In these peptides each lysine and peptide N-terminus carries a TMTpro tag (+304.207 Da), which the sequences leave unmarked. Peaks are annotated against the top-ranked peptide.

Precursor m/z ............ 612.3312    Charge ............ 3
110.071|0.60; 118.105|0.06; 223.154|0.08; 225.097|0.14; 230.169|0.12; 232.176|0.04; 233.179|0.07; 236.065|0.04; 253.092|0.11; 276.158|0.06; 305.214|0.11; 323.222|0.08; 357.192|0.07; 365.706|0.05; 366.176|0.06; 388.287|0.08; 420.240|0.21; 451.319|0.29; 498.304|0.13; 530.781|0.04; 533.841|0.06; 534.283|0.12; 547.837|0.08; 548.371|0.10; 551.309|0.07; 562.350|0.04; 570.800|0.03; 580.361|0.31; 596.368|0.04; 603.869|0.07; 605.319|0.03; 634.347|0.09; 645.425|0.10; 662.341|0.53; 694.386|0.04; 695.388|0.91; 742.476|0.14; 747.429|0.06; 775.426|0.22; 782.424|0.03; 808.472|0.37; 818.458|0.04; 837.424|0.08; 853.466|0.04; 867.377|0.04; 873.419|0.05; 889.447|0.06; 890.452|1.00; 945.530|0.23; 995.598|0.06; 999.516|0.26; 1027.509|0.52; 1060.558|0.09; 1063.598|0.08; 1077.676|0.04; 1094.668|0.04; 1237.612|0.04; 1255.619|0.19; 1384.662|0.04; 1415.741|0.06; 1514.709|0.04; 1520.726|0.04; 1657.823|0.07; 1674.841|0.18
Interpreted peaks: 451.319 = y1+, 580.361 = y2+, 695.388 = y3+, 808.472 = y4+, 945.530 = y5+, 1060.558 = y6+, 530.781 = y6++, 1415.741 = y9+, 420.240 = b1+, 534.283 = b2+, 662.341 = b3+, 775.426 = b4+, 890.452 = b5+, 1027.509 = b6+, 570.800 = b7++, 1255.619 = b8+, 1384.662 = b9+, 562.350 = y2-H2O+, 873.419 = b5-NH3+, 1237.612 = b8-H2O+, 634.347 = a3+, 747.429 = a4+, 999.516 = a6+, 225.097 = internal DH-CO, 253.092 = internal DH, 366.176 = internal IDH, 110.071 = imm(H), 305.214 = whole tag
Putative IDs:
* N[+0.9840]NQIDHIDEK 0.98
Mods: deamidation on N1
Theoretical neutral mass: 1833.9718 Da
Mass error: -0.0 ppm
Intensity explained: 73%
Bonds covered: 9 of 9
Protein match: Lumican (Lum, P51885)
Protein's organism: Mus musculus
Neutral mass: 1833.972 Da
Residues whose order the peaks leave open: none

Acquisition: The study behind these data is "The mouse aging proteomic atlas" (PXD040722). The sample comes from Mus musculus. The sample: strain: C57BL/6J; genotype: wild type; mixed in run: ages 6, 15, 24 and 30 months. The protease here was trypsin. The measurements were made on Orbitrap Fusion Lumos.